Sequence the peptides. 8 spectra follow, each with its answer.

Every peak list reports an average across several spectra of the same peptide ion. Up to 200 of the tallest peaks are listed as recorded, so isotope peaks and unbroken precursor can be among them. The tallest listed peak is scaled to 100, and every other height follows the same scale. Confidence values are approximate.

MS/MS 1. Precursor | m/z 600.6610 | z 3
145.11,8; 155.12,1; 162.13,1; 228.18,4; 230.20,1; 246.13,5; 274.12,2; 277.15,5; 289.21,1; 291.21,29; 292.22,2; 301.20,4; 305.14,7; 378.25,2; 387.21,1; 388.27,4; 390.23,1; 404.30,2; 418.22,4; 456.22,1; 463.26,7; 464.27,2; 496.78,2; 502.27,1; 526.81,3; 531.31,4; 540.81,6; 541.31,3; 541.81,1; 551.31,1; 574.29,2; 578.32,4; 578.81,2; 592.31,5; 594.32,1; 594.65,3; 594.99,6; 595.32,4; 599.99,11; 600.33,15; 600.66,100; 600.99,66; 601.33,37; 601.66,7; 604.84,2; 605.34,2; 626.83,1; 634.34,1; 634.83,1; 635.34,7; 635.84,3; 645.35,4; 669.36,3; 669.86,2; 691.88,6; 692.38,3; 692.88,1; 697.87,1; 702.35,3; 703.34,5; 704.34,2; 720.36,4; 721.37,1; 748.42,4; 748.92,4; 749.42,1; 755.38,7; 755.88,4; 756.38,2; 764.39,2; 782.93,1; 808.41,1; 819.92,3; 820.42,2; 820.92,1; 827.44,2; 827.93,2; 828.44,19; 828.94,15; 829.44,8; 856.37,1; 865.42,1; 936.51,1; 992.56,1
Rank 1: (itraq4)-C(cam)LLNYK(itraq4)QEGDK(itraq4)
Estimated probability: 0.99
Alternative assignments: none found
Modifications: an iTRAQ 4-plex tag on the N-terminus, carbamidomethylation on C1, an iTRAQ 4-plex tag on K6 and an iTRAQ 4-plex tag on K11; Explained intensity: 77%; Protein match: Merozoite surface protein 1 (MSP1, Q8I0U8)
Peaks accounted for: {"145.11": "whole tag", "277.15": "a1", "291.21": "y1", "292.22": "y1 M+1", "305.14": "b1", "390.23": "a2", "418.22": "b2", "463.26": "y3", "464.27": "y3 M+1", "496.78": "y6^2", "531.31": "b3", "540.81": "b6^2", "541.31": "b6^2 M+1", "541.81": "b6^2 M+2", "574.29": "y4-18", "578.32": "y7^2", "578.81": "y7^2 M+1", "592.31": "y4", "594.65": "precursor-18^3", "594.99": "precursor-17^3", "595.32": "precursor-17^3 M+1", "600.66": "precursor^3", "600.99": "precursor^3 M+1", "601.33": "precursor^3 M+2", "601.66": "precursor^3 M+3", "604.84": "b7^2", "605.34": "b7^2 M+1", "626.83": "y8-17^2", "635.34": "y8^2", "635.84": "y8^2 M+1", "645.35": "b4", "669.36": "b8^2", "669.86": "b8^2 M+1", "691.88": "y9^2", "692.38": "y9^2 M+1", "692.88": "y9^2 M+2", "697.87": "b9^2", "702.35": "y5-18", "703.34": "y5-17", "704.34": "y5-17 M+1", "720.36": "y5", "721.37": "y5 M+1", "748.42": "y10^2", "748.92": "y10^2 M+1", "749.42": "y10^2 M+2", "755.38": "b10^2", "755.88": "b10^2 M+1", "756.38": "b10^2 M+2", "808.41": "b5", "992.56": "y6"}

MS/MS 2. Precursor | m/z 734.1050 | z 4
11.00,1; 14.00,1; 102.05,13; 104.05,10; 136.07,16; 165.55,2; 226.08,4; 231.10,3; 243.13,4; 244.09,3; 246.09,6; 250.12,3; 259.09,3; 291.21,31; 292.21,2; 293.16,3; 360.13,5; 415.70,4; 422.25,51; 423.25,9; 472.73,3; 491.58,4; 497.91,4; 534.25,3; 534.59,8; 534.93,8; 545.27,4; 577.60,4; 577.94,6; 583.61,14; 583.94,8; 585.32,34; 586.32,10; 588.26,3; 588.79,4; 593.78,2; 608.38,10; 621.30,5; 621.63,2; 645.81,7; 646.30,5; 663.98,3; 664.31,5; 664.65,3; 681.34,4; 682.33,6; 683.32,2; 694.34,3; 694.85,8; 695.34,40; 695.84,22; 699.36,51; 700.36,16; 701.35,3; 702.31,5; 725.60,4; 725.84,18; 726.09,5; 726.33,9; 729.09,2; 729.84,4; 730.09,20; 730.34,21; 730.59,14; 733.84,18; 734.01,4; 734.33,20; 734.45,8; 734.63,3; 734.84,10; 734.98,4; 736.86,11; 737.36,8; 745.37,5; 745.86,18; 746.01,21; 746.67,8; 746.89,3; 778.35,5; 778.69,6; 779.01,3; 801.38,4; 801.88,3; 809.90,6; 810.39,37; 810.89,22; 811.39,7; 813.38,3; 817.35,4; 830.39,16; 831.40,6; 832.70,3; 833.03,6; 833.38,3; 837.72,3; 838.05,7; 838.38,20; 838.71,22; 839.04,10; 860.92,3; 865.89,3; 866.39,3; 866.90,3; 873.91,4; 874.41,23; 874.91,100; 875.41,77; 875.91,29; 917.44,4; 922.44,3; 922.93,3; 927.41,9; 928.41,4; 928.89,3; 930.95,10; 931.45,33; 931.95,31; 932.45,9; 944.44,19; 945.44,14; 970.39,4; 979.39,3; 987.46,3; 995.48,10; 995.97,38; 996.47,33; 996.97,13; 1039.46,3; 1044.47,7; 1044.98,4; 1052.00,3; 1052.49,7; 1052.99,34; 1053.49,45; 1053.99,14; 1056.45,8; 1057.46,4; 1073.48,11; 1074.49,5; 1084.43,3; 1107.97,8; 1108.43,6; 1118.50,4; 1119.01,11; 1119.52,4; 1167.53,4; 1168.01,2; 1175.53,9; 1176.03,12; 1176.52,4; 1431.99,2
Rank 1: (itraq4)-DVNNNDK(itraq4)SNVTEELENMNYMK(itraq4)
Estimated probability: 0.99
Alternative assignments: none found
Modifications: an iTRAQ 4-plex tag on the N-terminus, an iTRAQ 4-plex tag on K7 and an iTRAQ 4-plex tag on K21; Explained intensity: 30%
Peaks accounted for: {"102.05": "immonium E", "104.05": "immonium M", "136.07": "immonium Y", "291.21": "y1", "292.21": "y1 M+1", "293.16": "y3^2", "360.13": "internal TEE", "415.70": "y5^2", "422.25": "y2", "423.25": "y2 M+1", "472.73": "y6^2", "585.32": "y3", "586.32": "y3 M+1", "593.78": "y8^2", "681.34": "y4-18", "682.33": "y4-17", "683.32": "b5-18", "694.85": "b10^2", "699.36": "y4", "700.36": "y4 M+1", "701.35": "y4 M+2", "729.84": "precursor-17^4", "736.86": "b11-17^2", "737.36": "b11-17^2 M+1", "745.37": "b11^2", "801.38": "b12-17^2", "801.88": "b12-17^2 M+1", "809.90": "b12^2", "813.38": "y5-17", "830.39": "y5", "831.40": "y5 M+1", "865.89": "b13-17^2", "866.39": "b13-17^2 M+1", "866.90": "b13-17^2 M+2", "874.41": "b13^2", "922.44": "b14-17^2", "922.93": "b14-17^2 M+1", "927.41": "y6-17", "928.41": "y6-17 M+1", "930.95": "b14^2", "944.44": "y6", "945.44": "y6 M+1", "995.48": "b15^2", "1052.49": "b16^2", "1056.45": "y7-17", "1057.46": "y7-17 M+1", "1073.48": "y7", "1074.49": "y7 M+1"}

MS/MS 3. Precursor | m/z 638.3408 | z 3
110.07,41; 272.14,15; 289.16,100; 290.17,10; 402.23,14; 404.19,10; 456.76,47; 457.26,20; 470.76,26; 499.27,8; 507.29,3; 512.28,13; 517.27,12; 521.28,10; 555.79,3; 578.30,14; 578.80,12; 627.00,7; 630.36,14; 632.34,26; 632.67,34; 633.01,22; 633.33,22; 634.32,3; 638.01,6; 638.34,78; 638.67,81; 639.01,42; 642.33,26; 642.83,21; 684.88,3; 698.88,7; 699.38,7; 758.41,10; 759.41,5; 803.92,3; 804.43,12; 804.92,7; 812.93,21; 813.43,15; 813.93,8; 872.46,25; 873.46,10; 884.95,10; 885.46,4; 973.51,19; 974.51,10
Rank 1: (itraq4)-EK(itraq4)EQHTNQLIDNR
Estimated probability: 0.99
Alternative assignments: none found
Modifications: an iTRAQ 4-plex tag on the N-terminus and an iTRAQ 4-plex tag on K2; Explained intensity: 89%
Peaks accounted for: {"110.07": "immonium H", "272.14": "y2-17", "289.16": "y2", "290.17": "y2 M+1", "402.23": "b4^2", "404.19": "y3", "470.76": "b5^2", "499.27": "y4-18", "512.28": "b6-18^2", "517.27": "y4", "521.28": "b6^2", "555.79": "y9^2", "578.30": "b7^2", "578.80": "b7^2 M+1", "630.36": "y5", "632.34": "precursor-18^3", "632.67": "precursor-17^3", "633.01": "precursor-17^3 M+1", "633.33": "b8-18^2", "638.34": "precursor^3", "638.67": "precursor^3 M+1", "639.01": "precursor^3 M+2", "642.33": "b8^2", "642.83": "b8^2 M+1", "698.88": "b9^2", "699.38": "b9^2 M+1", "758.41": "y6", "759.41": "y6 M+1", "803.92": "b11-18^2", "804.43": "b11-17^2", "804.92": "b11-17^2 M+1", "812.93": "b11^2", "813.43": "b11^2 M+1", "813.93": "b11^2 M+2", "872.46": "y7", "873.46": "y7 M+1", "973.51": "y8", "974.51": "y8 M+1"}

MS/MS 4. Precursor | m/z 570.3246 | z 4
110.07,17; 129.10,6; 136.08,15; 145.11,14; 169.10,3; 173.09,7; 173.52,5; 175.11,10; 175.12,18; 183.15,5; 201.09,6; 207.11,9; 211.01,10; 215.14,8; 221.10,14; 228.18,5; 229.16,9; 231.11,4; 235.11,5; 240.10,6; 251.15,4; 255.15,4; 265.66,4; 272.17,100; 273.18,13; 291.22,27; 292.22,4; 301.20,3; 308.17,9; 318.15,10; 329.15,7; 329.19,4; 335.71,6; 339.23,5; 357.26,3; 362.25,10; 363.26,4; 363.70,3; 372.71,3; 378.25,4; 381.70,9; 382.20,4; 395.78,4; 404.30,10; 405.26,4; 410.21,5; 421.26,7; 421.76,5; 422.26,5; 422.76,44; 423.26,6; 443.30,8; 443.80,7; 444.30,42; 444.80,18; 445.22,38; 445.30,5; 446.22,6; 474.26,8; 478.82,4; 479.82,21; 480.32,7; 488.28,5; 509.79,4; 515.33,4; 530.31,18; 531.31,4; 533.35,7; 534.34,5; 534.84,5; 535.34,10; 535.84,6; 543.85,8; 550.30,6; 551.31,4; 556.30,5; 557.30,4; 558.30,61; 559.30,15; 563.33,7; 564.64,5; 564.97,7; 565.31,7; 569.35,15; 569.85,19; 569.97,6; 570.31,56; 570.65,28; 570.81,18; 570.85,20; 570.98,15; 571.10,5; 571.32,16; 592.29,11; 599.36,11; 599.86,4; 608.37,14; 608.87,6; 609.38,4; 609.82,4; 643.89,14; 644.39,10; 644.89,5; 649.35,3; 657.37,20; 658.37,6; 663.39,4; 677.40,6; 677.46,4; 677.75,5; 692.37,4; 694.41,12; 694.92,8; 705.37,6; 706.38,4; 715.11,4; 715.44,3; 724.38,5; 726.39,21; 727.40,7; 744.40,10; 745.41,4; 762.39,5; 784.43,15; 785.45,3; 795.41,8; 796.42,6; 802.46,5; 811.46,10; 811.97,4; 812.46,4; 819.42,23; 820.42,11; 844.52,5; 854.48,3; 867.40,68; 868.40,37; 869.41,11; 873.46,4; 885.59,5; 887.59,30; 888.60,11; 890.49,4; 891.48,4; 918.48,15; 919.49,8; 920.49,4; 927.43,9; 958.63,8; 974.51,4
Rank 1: (itraq4)-GENIVSFTAEQAPINK(itraq4)K(itraq4)
Estimated probability: 0.99
Alternative assignments: none found
Modifications: an iTRAQ 4-plex tag on the N-terminus, an iTRAQ 4-plex tag on K16 and an iTRAQ 4-plex tag on K17; Explained intensity: 35%
Peaks accounted for: {"145.11": "whole tag", "291.22": "y1", "292.22": "y1 M+1", "329.15": "internal AEQ", "339.23": "y3^2", "395.78": "y4^2", "444.30": "y5^2", "444.80": "y5^2 M+1", "445.22": "b3", "445.30": "y5^2 M+2", "446.22": "b3 M+1", "479.82": "y6^2", "480.32": "y6^2 M+1", "530.31": "a4", "531.31": "a4 M+1", "535.34": "y7-17^2", "535.84": "y7-17^2 M+1", "543.85": "y7^2", "558.30": "b4", "559.30": "b4 M+1", "599.36": "y8-18^2", "599.86": "y8-18^2 M+1", "608.37": "y8^2", "608.87": "y8^2 M+1", "609.38": "y8^2 M+2", "643.89": "y9^2", "644.39": "y9^2 M+1", "644.89": "y9^2 M+2", "657.37": "b5", "658.37": "b5 M+1", "677.46": "y3", "694.41": "y10^2", "694.92": "y10^2 M+1", "726.39": "b6-18", "727.40": "b6-18 M+1", "744.40": "b6", "745.41": "b6 M+1", "802.46": "y12-18^2", "811.46": "y12^2", "811.97": "y12^2 M+1", "812.46": "y12^2 M+2", "873.46": "b7-18", "887.59": "y5", "888.60": "y5 M+1", "891.48": "b7", "958.63": "y6", "974.51": "b8-18"}

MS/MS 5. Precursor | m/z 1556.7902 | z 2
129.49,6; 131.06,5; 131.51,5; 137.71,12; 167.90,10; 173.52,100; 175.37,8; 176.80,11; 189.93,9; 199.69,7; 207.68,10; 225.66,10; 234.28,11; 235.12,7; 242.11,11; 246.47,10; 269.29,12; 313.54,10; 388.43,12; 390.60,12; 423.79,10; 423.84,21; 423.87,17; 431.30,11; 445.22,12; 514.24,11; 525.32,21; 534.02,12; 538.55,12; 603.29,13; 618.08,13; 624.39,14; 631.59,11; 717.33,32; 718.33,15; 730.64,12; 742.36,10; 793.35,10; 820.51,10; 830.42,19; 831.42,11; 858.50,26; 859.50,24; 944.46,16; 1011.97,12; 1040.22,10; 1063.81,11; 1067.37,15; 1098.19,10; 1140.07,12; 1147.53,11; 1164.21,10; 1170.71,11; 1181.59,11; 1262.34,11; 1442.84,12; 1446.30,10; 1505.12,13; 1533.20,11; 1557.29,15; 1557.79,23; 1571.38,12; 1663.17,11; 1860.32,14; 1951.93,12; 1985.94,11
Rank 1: (itraq4)-ADNSANLNQYLLWFSQSGTPHVSFK(itraq4)
Estimated probability: 0.90
Alternative assignments: none found
Modifications: an iTRAQ 4-plex tag on the N-terminus and an iTRAQ 4-plex tag on K25; Explained intensity: 24%; Protein match: Aminopeptidase N (M1AAP, O96935)
Peaks accounted for: {"445.22": "b3", "514.24": "b4-18", "525.32": "y3", "603.29": "b5", "624.39": "y4", "717.33": "b6", "718.33": "b6 M+1", "830.42": "b7", "831.42": "b7 M+1", "858.50": "y6", "859.50": "y6 M+1", "944.46": "b8"}

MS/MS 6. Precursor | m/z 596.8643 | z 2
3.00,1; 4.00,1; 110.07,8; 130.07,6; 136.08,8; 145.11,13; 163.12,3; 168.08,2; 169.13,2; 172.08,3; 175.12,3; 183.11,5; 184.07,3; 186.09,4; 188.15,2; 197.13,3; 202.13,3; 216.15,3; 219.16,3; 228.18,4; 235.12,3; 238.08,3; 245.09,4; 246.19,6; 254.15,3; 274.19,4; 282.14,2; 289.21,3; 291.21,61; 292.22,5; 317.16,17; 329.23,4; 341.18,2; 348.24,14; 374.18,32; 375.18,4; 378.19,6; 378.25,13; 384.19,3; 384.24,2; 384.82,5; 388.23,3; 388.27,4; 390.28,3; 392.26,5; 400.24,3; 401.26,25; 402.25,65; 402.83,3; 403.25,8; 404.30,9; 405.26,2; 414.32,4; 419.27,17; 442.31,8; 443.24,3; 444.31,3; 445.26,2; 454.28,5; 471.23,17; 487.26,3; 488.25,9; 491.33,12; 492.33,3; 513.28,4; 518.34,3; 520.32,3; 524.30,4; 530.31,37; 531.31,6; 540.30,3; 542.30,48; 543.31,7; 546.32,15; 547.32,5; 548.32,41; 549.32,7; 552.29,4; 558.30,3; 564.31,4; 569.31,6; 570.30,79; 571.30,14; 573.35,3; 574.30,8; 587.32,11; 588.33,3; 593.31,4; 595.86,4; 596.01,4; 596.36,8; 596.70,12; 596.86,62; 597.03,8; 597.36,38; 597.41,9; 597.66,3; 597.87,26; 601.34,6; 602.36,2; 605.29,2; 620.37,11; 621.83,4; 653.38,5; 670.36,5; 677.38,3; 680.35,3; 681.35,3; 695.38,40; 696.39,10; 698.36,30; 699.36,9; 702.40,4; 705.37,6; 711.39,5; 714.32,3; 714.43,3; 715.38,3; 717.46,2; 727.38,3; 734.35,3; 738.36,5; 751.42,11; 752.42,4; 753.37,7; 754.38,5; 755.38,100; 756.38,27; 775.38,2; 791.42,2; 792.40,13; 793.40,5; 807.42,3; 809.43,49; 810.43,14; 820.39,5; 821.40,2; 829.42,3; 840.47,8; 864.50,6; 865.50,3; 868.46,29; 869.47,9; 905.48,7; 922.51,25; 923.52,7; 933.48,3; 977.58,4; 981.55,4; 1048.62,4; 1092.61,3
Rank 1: (itraq4)-ALLMELSK(itraq4)
Estimated probability: 0.90
Alternative assignments: none found
Modifications: an iTRAQ 4-plex tag on the N-terminus and an iTRAQ 4-plex tag on K8; Explained intensity: 20%
Peaks accounted for: {"145.11": "whole tag", "188.15": "a1", "216.15": "b1", "274.19": "y1-17", "291.21": "y1", "292.22": "y1 M+1", "329.23": "b2", "378.25": "y2", "414.32": "a3", "442.31": "b3", "491.33": "y3", "492.33": "y3 M+1", "573.35": "b4", "596.86": "precursor^2", "597.36": "precursor^2 M+1", "597.87": "precursor^2 M+2", "602.36": "y4-18", "620.37": "y4", "702.40": "b5", "751.42": "y5", "752.42": "y5 M+1", "864.50": "y6", "865.50": "y6 M+1", "977.58": "y7"}

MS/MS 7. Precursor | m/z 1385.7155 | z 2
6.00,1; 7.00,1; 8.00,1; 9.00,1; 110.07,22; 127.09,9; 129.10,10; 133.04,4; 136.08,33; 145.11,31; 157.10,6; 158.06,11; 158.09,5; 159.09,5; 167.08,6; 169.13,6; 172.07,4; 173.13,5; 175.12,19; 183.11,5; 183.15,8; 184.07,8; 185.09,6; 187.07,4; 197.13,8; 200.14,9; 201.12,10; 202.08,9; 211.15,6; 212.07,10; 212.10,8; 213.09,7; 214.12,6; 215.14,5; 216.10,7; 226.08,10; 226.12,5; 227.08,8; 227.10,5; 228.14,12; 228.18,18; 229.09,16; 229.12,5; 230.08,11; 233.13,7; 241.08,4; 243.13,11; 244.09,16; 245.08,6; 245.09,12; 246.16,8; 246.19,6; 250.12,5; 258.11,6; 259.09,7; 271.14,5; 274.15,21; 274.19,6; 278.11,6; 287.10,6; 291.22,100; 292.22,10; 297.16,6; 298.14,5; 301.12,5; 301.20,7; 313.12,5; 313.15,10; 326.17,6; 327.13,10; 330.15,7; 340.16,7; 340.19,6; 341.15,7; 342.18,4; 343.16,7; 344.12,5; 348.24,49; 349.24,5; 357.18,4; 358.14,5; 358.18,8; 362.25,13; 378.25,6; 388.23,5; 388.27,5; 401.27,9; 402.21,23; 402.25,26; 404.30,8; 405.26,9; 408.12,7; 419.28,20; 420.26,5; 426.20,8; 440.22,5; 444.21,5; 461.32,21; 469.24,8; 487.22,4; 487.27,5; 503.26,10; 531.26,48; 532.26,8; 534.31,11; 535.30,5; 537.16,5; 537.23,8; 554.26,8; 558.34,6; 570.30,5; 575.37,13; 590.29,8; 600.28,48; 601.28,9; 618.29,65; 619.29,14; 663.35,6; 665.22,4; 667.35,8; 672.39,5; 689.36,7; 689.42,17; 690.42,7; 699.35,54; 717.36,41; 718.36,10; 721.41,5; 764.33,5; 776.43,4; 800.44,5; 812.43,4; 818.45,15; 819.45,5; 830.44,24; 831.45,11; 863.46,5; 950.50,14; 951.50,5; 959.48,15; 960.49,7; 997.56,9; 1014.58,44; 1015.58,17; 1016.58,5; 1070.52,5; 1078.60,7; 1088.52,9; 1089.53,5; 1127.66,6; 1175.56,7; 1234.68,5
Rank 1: (itraq4)-EQESVLEESPIEELPVENNIGK(itraq4)
Estimated probability: 0.99
Alternative assignments: none found
Modifications: an iTRAQ 4-plex tag on the N-terminus and an iTRAQ 4-plex tag on K22; Explained intensity: 64%
Peaks accounted for: {"145.11": "whole tag", "157.10": "internal SP-28", "167.08": "internal SP-18", "169.13": "internal PV-28", "183.15": "internal PI-28", "185.09": "internal SP", "197.13": "internal PV", "200.14": "internal NI-28", "201.12": "internal VE-28", "211.15": "internal PI", "215.14": "internal LE-28", "216.10": "internal EN-28", "226.08": "internal EN-18", "228.14": "internal NI", "229.09": "internal NN", "229.12": "internal VE", "241.08": "internal EE-18", "243.13": "internal LE", "244.09": "internal EN", "246.16": "a1", "258.11": "internal QE", "259.09": "internal EE", "274.15": "b1", "274.19": "y1-17", "291.22": "y1", "292.22": "y1 M+1", "326.17": "internal PVE", "340.19": "internal PIE", "342.18": "internal NNI", "343.16": "internal VEN", "348.24": "y2", "349.24": "y2 M+1", "358.14": "internal ENN", "402.21": "b2", "440.22": "internal PVEN", "444.21": "internal QESV", "461.32": "y3", "469.24": "internal PIEE", "503.26": "a3", "531.26": "b3", "532.26": "b3 M+1", "554.26": "internal PVENN", "558.34": "y4-17", "575.37": "y4", "590.29": "a4", "600.28": "b4-18", "601.28": "b4-18 M+1", "618.29": "b4", "619.29": "b4 M+1", "667.35": "internal PVENNI", "672.39": "y5-17", "689.36": "a5", "689.42": "y5", "690.42": "y5 M+1", "699.35": "b5-18", "717.36": "b5", "718.36": "b5 M+1", "800.44": "y6-18", "812.43": "b6-18", "818.45": "y6", "819.45": "y6 M+1", "830.44": "b6", "831.45": "b6 M+1", "959.48": "b7", "960.49": "b7 M+1", "1014.58": "y8", "1015.58": "y8 M+1", "1016.58": "y8 M+2", "1070.52": "b8-18", "1088.52": "b8", "1089.53": "b8 M+1", "1127.66": "y9", "1175.56": "b9"}

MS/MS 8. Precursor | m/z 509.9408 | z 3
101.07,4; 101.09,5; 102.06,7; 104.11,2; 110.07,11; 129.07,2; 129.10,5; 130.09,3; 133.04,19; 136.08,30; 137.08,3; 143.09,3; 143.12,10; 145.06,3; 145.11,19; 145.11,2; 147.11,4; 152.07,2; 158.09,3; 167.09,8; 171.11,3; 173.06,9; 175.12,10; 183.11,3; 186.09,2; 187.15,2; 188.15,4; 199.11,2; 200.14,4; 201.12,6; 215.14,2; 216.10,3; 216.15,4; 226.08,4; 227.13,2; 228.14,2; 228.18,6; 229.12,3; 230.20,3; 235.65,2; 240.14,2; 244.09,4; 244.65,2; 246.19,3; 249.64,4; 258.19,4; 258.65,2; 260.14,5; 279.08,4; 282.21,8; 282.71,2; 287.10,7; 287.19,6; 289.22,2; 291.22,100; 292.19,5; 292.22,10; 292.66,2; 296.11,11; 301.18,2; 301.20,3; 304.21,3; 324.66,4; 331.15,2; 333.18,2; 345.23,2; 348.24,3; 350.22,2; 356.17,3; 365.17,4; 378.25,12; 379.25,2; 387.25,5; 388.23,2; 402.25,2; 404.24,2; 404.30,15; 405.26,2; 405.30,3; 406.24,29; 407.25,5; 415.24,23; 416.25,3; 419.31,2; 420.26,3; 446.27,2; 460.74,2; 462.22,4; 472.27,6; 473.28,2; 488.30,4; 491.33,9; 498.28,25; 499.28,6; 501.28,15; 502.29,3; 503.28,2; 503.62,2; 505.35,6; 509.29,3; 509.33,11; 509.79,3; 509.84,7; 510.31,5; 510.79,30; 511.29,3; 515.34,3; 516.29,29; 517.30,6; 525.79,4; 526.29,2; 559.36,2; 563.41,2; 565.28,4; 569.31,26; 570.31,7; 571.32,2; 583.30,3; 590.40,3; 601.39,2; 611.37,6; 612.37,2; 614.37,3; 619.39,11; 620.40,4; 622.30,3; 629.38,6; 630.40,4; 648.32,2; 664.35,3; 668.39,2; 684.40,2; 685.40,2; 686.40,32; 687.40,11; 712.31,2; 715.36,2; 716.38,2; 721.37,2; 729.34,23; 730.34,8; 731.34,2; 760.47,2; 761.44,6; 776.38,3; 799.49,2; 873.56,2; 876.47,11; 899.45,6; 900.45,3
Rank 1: (itraq4)-AAQTIGIC(cam)YDK(itraq4)
Estimated probability: 0.99
Alternative assignments: none found
Modifications: an iTRAQ 4-plex tag on the N-terminus, carbamidomethylation on C8 and an iTRAQ 4-plex tag on K11; Explained intensity: 53%
Peaks accounted for: {"101.07": "immonium Q", "133.04": "immonium C(cam)", "136.08": "immonium Y", "137.08": "immonium Y M+1", "143.12": "internal IG-28", "145.11": "whole tag", "171.11": "internal IG", "187.15": "internal TI-28", "188.15": "a1", "215.14": "internal TI", "216.15": "b1", "287.19": "b2", "291.22": "y1", "292.22": "y1 M+1", "331.15": "internal GIC(cam)", "356.17": "y4-18^2", "365.17": "y4^2", "387.25": "a3", "388.23": "y2-18", "406.24": "y2", "407.25": "y2 M+1", "415.24": "b3", "416.25": "b3 M+1", "488.30": "a4", "498.28": "b4-18", "499.28": "b4-18 M+1", "516.29": "b4", "517.30": "b4 M+1", "569.31": "y3", "570.31": "y3 M+1", "571.32": "y3 M+2", "601.39": "a5", "611.37": "b5-18", "612.37": "b5-18 M+1", "629.38": "b5", "668.39": "b6-18", "686.40": "b6", "687.40": "b6 M+1", "712.31": "y4-17", "729.34": "y4", "730.34": "y4 M+1", "731.34": "y4 M+2", "799.49": "b7", "899.45": "y6", "900.45": "y6 M+1"}

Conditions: Sample origin: Plasmodium falciparum. The fragmentation method was HCD.